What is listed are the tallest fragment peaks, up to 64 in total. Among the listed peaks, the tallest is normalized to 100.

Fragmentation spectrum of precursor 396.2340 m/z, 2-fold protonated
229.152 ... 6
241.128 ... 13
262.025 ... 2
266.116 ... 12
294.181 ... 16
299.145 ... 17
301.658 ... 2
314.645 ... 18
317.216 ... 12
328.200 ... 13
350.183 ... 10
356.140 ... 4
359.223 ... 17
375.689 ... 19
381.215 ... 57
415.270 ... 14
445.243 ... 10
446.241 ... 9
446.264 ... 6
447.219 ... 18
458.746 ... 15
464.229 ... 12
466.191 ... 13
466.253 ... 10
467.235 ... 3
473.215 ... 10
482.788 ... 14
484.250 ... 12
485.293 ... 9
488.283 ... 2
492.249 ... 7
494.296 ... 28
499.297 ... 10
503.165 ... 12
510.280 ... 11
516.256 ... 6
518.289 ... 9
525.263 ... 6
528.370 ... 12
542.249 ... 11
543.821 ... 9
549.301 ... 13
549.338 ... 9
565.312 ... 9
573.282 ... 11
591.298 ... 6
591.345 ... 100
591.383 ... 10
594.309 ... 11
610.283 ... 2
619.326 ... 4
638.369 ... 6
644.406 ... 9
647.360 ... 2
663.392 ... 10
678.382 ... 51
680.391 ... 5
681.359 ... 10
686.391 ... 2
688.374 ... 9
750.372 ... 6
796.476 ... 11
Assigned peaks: {"y5": 591.345, "y3": 381.215, "y6": 678.382, "y4": 494.296, "y2": 294.181, "internal PLSF": 445.243}
Top hit: LSPLSFK - high, 90%
Modified residues: none
Bonds covered: 5 of 6

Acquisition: Source species: Phocaeicola dorei CL02T00C15. Sample conditions: strain: CL02T00C15; medium: SAB+ broth. Protease for the digest: trypsin. Instrument for these spectra: timsTOF Pro.